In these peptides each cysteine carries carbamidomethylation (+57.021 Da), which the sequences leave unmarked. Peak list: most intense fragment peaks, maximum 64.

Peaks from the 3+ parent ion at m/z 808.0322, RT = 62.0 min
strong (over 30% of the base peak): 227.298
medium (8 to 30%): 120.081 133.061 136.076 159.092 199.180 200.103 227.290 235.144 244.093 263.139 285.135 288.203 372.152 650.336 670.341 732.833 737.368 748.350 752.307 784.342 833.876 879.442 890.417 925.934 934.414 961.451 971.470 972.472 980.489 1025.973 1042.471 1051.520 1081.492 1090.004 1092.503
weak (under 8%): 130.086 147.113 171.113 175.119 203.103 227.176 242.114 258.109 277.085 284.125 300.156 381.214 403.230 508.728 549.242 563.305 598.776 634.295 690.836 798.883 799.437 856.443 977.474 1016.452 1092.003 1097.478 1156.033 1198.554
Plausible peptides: no peptide assigned
Precursor neutral mass: 2421.075 Da

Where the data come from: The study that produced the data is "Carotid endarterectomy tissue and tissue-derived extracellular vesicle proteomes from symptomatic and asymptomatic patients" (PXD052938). Organism: Homo sapiens. Peptides were generated by digestion with trypsin. Setup: Orbitrap Exploris 480, HCD.